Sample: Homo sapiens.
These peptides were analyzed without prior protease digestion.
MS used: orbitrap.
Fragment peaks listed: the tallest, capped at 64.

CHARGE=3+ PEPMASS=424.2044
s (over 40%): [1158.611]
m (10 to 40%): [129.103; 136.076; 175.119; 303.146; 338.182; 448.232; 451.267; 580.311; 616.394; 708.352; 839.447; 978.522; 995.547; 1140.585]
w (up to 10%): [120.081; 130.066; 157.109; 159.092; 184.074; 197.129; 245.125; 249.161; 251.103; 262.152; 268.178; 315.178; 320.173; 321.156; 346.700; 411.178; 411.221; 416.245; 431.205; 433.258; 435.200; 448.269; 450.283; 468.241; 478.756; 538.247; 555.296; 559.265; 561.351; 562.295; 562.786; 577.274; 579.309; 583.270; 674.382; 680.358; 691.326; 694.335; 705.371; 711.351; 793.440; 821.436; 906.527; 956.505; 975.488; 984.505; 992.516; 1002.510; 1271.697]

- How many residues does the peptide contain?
  Number of residues: 9.

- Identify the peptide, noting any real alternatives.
  DYRMKEWSR
Conf.: 0.99

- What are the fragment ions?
  y1 at 175.119; y2 at 262.152; y3 at 448.232; y4 at 577.274; y5 at 705.371; y7 at 992.516; b3 at 435.200; b5 at 694.335; y1-H2O at 157.109; y2-NH3 at 245.125; y3-NH3 at 431.205; y4-H2O at 559.265; y7-NH3 at 975.488; a2 at 251.103; int(RMK) at 416.245; int(YRMK) at 579.309; imm(Y) at 136.076; imm(W) at 159.092